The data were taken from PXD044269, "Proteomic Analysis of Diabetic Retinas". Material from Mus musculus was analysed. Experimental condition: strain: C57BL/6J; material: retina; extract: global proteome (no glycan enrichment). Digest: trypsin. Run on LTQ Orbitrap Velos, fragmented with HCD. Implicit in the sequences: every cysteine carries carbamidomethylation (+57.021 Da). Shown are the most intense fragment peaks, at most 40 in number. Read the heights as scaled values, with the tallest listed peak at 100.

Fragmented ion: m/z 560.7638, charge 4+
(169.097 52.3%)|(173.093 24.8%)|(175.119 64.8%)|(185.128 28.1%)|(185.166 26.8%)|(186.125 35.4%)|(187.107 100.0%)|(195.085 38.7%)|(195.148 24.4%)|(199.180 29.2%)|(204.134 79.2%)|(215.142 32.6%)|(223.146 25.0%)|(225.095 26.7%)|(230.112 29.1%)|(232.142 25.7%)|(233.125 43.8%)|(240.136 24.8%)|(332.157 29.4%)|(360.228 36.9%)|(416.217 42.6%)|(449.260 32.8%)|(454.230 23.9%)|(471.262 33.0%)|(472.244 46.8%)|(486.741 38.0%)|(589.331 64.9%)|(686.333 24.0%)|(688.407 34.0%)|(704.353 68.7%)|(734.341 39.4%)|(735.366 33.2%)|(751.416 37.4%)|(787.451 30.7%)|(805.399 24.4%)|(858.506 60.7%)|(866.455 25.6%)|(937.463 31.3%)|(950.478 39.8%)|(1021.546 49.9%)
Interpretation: DVKEIYSHMTCATDTQNVK, high, 90%
Precursor mass error: +0.5 ppm; Intensity explained: 28%; Precursor neutral mass: 2239.026 Da
What each peak is: a2 187.107, y6 704.353, y5 589.331, b4 472.244, b8^2 486.741, y3 360.228, y4-17 471.262, y7 805.399, b4-18 454.230